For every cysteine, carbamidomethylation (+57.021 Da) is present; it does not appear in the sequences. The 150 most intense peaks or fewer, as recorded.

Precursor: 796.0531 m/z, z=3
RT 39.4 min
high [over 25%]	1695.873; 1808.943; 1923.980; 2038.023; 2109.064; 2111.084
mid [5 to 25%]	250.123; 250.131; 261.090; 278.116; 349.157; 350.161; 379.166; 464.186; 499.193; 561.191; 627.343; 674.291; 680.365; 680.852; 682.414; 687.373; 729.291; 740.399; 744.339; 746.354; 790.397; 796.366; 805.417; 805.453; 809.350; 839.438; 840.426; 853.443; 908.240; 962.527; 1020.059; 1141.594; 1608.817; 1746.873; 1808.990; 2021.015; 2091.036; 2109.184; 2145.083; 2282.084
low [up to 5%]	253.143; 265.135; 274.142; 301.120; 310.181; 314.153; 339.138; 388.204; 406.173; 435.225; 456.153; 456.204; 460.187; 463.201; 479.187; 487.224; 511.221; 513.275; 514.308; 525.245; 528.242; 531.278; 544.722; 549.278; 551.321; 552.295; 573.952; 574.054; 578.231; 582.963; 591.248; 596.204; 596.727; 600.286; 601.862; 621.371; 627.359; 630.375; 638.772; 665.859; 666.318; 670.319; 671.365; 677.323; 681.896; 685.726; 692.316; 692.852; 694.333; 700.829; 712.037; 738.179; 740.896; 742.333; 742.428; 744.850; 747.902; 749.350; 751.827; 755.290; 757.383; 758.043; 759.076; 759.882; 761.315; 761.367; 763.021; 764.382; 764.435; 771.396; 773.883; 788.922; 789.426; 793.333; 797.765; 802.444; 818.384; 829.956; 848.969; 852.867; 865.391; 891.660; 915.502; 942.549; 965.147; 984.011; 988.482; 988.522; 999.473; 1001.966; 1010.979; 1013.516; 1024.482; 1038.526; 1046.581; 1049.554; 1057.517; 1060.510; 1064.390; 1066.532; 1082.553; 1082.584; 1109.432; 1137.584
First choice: NYANDLSEYNTAVNSVTAQRR
Match probability: 90%
PTMs: none | Calculated monoisotopic mass: 2385.1309 Da | Mass error: +2.7 ppm | Neutral mass: 2385.137 Da
Identified fragments:
551.32,y10 2+
740.40,y13 2+
1608.82,y14
1695.87,y15
1808.94,y16
1923.98,y17
2038.02,y18
2109.06,y19
758.04,y20 3+
278.12,b2
349.16,b3
463.20,b4
578.23,b5
839.44,y15-H2O 2+
2021.02,y18-NH3
2091.04,y19-H2O
261.09,b2-NH3
561.19,b5-NH3
674.29,b6-NH3
761.32,b7-NH3
250.12,a2
790.40,parent-NH3 3+
301.12,internal AND
379.17,internal YNT
464.19,internal YAND
740.90,y13 2+ isotope

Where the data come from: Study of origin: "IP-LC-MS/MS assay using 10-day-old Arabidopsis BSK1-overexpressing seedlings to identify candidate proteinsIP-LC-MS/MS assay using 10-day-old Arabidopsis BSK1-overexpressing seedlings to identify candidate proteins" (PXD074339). Sample source (organism): Arabidopsis thaliana. Sample details: material: seedlings; time: 10 days; extract: anti-GFP immunoprecipitation. Enzyme used for proteolysis: trypsin. The measurements used timsTOF Pro as the mass spectrometer and CID for fragmentation.